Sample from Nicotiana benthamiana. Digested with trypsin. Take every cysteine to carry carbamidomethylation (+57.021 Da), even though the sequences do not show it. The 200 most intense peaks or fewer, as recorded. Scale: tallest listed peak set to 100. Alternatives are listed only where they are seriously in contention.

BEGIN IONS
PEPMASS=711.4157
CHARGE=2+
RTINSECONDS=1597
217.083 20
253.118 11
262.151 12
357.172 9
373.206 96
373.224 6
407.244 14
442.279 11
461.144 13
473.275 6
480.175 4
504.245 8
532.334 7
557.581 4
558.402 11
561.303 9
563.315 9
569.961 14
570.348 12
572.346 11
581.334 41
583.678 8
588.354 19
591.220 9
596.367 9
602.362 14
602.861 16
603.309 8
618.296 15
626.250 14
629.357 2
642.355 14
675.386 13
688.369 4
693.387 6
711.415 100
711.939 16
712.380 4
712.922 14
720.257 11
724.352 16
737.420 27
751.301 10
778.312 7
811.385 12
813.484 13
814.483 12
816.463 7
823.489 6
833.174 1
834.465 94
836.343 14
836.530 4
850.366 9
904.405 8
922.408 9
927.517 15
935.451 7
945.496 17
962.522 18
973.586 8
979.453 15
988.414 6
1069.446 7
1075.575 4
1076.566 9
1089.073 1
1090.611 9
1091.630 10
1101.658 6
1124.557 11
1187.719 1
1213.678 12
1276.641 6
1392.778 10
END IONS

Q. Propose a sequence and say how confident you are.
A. AFLKQPGVFLSSK, high, 99%

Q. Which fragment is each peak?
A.
ion	m/z
b4-H2O	442.279
y5-H2O	563.315
b5-H2O	570.348
y5	581.334
b5	588.354
y11^2	602.362
y11^2 M+1	602.861
b12-H2O^2	629.357
parent^2	711.415
y7	737.420
y8-H2O	816.463
b8-H2O	823.489
y8	834.465
y9-NH3	945.496
y9	962.522
y10	1090.611
b10	1101.658

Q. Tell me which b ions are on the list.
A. b5 and b10.